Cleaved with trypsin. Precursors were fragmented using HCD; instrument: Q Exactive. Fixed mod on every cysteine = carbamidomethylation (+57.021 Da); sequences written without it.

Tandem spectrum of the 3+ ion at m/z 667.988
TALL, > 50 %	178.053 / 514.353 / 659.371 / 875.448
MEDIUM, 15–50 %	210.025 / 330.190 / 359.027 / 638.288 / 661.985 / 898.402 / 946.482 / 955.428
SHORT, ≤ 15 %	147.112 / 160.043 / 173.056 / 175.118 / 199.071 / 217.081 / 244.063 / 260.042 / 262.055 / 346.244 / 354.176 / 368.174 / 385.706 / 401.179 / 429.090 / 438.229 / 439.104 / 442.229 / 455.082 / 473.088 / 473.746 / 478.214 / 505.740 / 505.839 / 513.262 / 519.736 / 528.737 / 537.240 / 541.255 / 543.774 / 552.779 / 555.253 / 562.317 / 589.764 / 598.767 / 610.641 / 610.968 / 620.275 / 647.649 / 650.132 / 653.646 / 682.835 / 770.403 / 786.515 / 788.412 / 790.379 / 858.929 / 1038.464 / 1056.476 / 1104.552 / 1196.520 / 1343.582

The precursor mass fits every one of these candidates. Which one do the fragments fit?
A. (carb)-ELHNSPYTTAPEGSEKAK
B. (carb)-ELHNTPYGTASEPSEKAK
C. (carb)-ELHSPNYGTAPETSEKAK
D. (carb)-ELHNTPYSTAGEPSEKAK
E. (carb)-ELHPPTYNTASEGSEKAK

B, which is (carb)-ELHNTPYGTASEPSEKAK. Totals of matched b and y ions: 7 for A, 24 for B, 6 for C, 17 for D and 6 for E.

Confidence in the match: probable, 90%
Annotation: y1 147.112, b1 173.056, int(SE-H2O) 199.071, int(SE) 217.081, y6²⁺ 330.190, y3 346.244, b6²⁺ 368.174, y7-H2O²⁺ 385.706, y8²⁺ 438.229, int(PSEK) 442.229, y9²⁺ 473.746, b8²⁺ 478.214, int(PSEKA) 513.262, b9-H2O²⁺ 519.736, b9²⁺ 528.737, b4 537.240, y11-H2O²⁺ 543.774, y11²⁺ 552.779, b10-H2O²⁺ 555.253, y5 562.317, b11-H2O²⁺ 598.767, y17³⁺ 610.641, b5-H2O 620.275, b5 638.288, y6 659.371, parent-H2O³⁺ 661.985, y13²⁺ 682.835, y7-H2O 770.403, y7 788.412, y15²⁺ 790.379, y8 875.448, b7 898.402, y9 946.482, b8 955.428, b9-H2O 1038.464, b9 1056.476, y11 1104.552, b11-H2O 1196.520, b12 1343.582